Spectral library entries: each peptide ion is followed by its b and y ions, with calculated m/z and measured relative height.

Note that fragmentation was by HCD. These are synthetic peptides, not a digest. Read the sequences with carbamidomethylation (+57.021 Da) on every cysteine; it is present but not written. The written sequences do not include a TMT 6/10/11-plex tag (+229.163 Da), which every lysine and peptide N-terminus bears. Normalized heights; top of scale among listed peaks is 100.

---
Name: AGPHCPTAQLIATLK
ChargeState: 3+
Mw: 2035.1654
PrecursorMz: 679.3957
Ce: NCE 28
ions:
- [296.674, 3, "b4²⁺"]
- [301.207, 1, "b1"]
- [358.229, 1, "b2"]
- [376.276, 25, "y1"]
- [376.689, 13, "b5²⁺"]
- [425.216, 1, "b6²⁺"]
- [475.739, 11, "b7²⁺"]
- [489.360, 18, "y2"]
- [511.258, 19, "b8²⁺"]
- [575.287, 100, "b9²⁺"]
- [590.407, 36, "y3"]
- [592.340, 11, "b4"]
- [631.829, 87, "b10²⁺"]
- [642.908, 4, "y10²⁺"]
- [661.445, 66, "y4"]
- [688.371, 27, "b11²⁺"]
- [722.923, 1, "y11²⁺"]
- [723.890, 13, "b12²⁺"]
- [752.371, 15, "b5"]
- [774.529, 32, "y5"]
- [887.613, 9, "y6"]
- [1015.671, 5, "y7"]
- [1021.509, 2, "b8"]
- [1086.708, 2, "y8"]
- [1149.567, 2, "b9"]
- [1262.651, 1, "b10"]
- [1284.809, 2, "y10"]

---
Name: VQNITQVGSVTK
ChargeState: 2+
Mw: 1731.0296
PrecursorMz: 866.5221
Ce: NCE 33
ions:
- [329.239, 84, "b1"]
- [376.276, 57, "y1"]
- [457.297, 54, "b2"]
- [477.323, 66, "y2"]
- [571.340, 62, "b3"]
- [576.392, 18, "y3"]
- [663.424, 19, "y4"]
- [684.424, 62, "b4"]
- [720.445, 100, "y5"]
- [785.472, 34, "b5"]
- [819.514, 47, "y6"]
- [913.530, 49, "b6"]
- [947.572, 24, "y7"]
- [1012.599, 45, "b7"]
- [1048.620, 57, "y8"]
- [1069.620, 11, "b8"]
- [1156.652, 12, "b9"]
- [1161.704, 12, "y9"]
- [1255.721, 11, "b10"]
- [1275.747, 18, "y10"]
- [1356.768, 9, "b11"]
- [1403.806, 22, "y11"]

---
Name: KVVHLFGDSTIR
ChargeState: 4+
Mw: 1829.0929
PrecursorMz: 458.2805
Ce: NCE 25
ions:
- [175.119, 4, "y1"]
- [308.213, 18, "b4³⁺"]
- [343.752, 2, "b2²⁺"]
- [345.908, 14, "b5³⁺"]
- [389.251, 2, "y3"]
- [393.286, 17, "b3²⁺"]
- [394.930, 6, "b6³⁺"]
- [398.203, 5, "y7²⁺"]
- [413.937, 2, "b7³⁺"]
- [452.280, 9, "b8³⁺"]
- [461.816, 100, "b4²⁺"]
- [476.283, 11, "y4"]
- [518.358, 22, "b5²⁺"]
- [591.310, 7, "y5"]
- [648.331, 44, "y6"]
- [785.565, 2, "b3"]
- [795.400, 31, "y7"]
- [908.484, 2, "y8"]

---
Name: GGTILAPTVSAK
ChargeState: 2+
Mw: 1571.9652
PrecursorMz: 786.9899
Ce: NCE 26
ions:
- [558.345, 25, "b4"]
- [671.429, 50, "b5"]
- [742.466, 100, "b6"]
- [831.514, 100, "y6"]
- [902.551, 25, "y7"]

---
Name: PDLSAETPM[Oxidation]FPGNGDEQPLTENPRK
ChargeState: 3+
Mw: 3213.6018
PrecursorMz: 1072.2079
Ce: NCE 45
ions:
- [376.276, 43, "y1"]
- [442.250, 100, "b2"]
- [555.334, 29, "b3"]
- [592.353, 13, "y8²⁺"]
- [629.430, 20, "y3"]
- [642.366, 53, "b4"]
- [656.383, 3, "y9²⁺"]
- [713.403, 51, "b5"]
- [720.904, 4, "y10²⁺"]
- [743.473, 15, "y4"]
- [842.446, 69, "b6"]
- [872.515, 6, "y5"]
- [943.493, 37, "b7"]
- [973.563, 9, "y6"]
- [1040.546, 5, "b8"]
- [1086.647, 4, "y7"]
- [1183.700, 27, "y8"]
- [1311.758, 5, "y9"]
- [1440.801, 6, "y10"]

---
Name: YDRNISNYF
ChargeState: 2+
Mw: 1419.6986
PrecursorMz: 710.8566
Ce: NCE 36
ions:
- [166.086, 16, "y1"]
- [329.150, 29, "y2"]
- [389.706, 29, "b4²⁺"]
- [393.234, 13, "b1"]
- [446.248, 10, "b5²⁺"]
- [489.764, 21, "b6²⁺"]
- [508.260, 52, "b2"]
- [546.785, 100, "b7²⁺"]
- [628.317, 34, "b8²⁺"]
- [664.362, 8, "b3"]
- [778.405, 9, "b4"]
- [891.489, 3, "b5"]
- [913.453, 52, "y7"]
- [978.521, 12, "b6"]
- [1028.480, 14, "y8"]
- [1092.564, 41, "b7"]

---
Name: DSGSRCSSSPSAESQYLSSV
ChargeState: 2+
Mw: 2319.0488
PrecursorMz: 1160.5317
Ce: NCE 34
ions:
- [118.086, 1, "y1"]
- [205.118, 6, "y2"]
- [292.150, 3, "y3"]
- [345.197, 23, "b1"]
- [432.229, 3, "b2"]
- [568.298, 1, "y5"]
- [576.283, 1, "b4"]
- [625.785, 1, "b10²⁺"]
- [669.301, 7, "b11²⁺"]
- [704.820, 9, "b12²⁺"]
- [732.384, 2, "b5"]
- [769.341, 38, "b13²⁺"]
- [812.857, 24, "b14²⁺"]
- [876.886, 100, "b15²⁺"]
- [892.414, 1, "b6"]
- [944.921, 18, "y18²⁺"]
- [958.418, 65, "b16²⁺"]
- [979.446, 2, "b7"]
- [1014.960, 36, "b17²⁺"]
- [1058.476, 20, "b18²⁺"]
- [1066.479, 3, "b8"]
- [1101.992, 7, "b19²⁺"]
- [1153.510, 8, "b9"]
- [1167.553, 2, "y11"]
- [1337.595, 2, "b11"]
- [1408.632, 4, "b12"]
- [1537.675, 5, "b13"]
- [1624.707, 2, "b14"]
- [1752.766, 2, "b15"]
- [1888.834, 1, "y18"]
- [1975.866, 2, "y19"]